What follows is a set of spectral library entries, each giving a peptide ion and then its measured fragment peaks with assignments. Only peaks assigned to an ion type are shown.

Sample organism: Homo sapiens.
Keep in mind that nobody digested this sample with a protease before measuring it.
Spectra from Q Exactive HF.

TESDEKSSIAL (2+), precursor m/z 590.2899
(84.045 10) imm E-H2O
(84.082 22) imm K-NH3
(86.097 96) imm L/I
(102.056 9) imm E
(132.102 63) y1
(185.129 5) y2-H2O
(201.124 7) int(SI)
(203.103 100) a2
(203.140 43) y2
(231.098 60) b2
(416.251 5) int(KSSI)
(460.204 5) int(SDEK)
(618.383 4) y6
(747.423 6) y7
(759.315 4) b7-H2O
(846.350 11) b8-H2O
(864.359 18) b8
(949.485 42) y9
(959.433 11) b9-H2O
(977.441 8) b9
(1048.483 6) b10
How sure: confident, 99%

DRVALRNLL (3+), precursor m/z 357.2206
(86.097 100) imm L/I
(132.103 18) y1
(255.109 4) b2-NH3
(272.136 4) b2
(371.205 4) b3
(413.240 8) b7^2+
(442.241 7) b4
(469.779 3) b8^2+
(515.332 2) y4
(628.411 3) y5
(808.443 4) b7-NH3
How sure: confident, 99%